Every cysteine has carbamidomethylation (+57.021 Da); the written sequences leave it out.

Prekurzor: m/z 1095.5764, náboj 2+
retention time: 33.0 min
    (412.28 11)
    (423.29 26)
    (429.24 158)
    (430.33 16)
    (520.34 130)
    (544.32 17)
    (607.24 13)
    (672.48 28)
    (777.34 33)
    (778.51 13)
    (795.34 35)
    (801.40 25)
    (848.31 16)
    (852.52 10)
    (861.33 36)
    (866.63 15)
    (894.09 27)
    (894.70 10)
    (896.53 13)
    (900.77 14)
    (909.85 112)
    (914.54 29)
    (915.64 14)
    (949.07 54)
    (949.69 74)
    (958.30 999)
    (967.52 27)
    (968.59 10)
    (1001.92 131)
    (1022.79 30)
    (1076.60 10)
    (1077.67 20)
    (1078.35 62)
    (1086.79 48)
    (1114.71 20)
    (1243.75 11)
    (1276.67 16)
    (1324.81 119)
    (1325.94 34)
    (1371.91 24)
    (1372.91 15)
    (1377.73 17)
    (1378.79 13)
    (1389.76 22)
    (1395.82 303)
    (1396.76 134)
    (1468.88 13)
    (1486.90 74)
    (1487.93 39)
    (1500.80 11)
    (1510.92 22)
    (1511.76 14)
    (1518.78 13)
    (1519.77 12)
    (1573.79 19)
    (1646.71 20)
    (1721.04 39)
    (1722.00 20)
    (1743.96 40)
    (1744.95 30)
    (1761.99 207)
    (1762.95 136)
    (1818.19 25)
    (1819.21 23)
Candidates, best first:
#1 GMSPPPLDAPLSIIEKDPNAK [confident]
Modified residues: none
Mass error: -0.9 ppm
Explained intensity: 77%
Measured neutral mass: 2189.138 Da
Peak assignments:
    (412.28 11) = ?
    (423.29 26) = ?
    (429.24 158) = y4
    (430.33 16) = y4 isotope
    (520.34 130) = ?
    (544.32 17) = y5
    (607.24 13) = ?
    (672.48 28) = y6
    (777.34 33) = b8-H2O
    (778.51 13) = b8-H2O isotope
    (795.34 35) = b8
    (801.40 25) = y7
    (848.31 16) = ?
    (852.52 10) = ?
    (861.33 36) = ?
    (866.63 15) = ?
    (894.09 27) = ?
    (894.70 10) = ?
    (896.53 13) = ?
    (900.77 14) = ?
    (909.85 112) = y17^2+
    (914.54 29) = y8
    (915.64 14) = y8 isotope
    (949.07 54) = y18-H2O^2+
    (949.69 74) = ?
    (958.30 999) = y18^2+
    (967.52 27) = ?
    (968.59 10) = ?
    (1001.92 131) = y19^2+
    (1022.79 30) = ?
    (1076.60 10) = b11
    (1077.67 20) = ?
    (1078.35 62) = ?
    (1086.79 48) = precursor-H2O^2+
    (1114.71 20) = ?
    (1243.75 11) = ?
    (1276.67 16) = b13
    (1324.81 119) = y12
    (1325.94 34) = y12 isotope
    (1371.91 24) = b14-H2O
    (1372.91 15) = b14-H2O isotope
    (1377.73 17) = ?
    (1378.79 13) = ?
    (1389.76 22) = b14
    (1395.82 303) = y13
    (1396.76 134) = y13 isotope
    (1468.88 13) = ?
    (1486.90 74) = ?
    (1487.93 39) = ?
    (1500.80 11) = b15-H2O
    (1510.92 22) = y14
    (1511.76 14) = y14 isotope
    (1518.78 13) = b15
    (1519.77 12) = b15 isotope
    (1573.79 19) = ?
    (1646.71 20) = ?
    (1721.04 39) = y16
    (1722.00 20) = y16 isotope
    (1743.96 40) = b17-H2O
    (1744.95 30) = ?
    (1761.99 207) = b17
    (1762.95 136) = b17 isotope
    (1818.19 25) = ?
    (1819.21 23) = ?

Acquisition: Derived from Arabidopsis thaliana. Recorded for this sample: material: recombinant phototropin2 protein. The digestion used trypsin. The mass spectrometer used was LTQ Orbitrap, with CID as the fragmentation method. Fragment masses are of low resolution, good to about 0.5 m/z.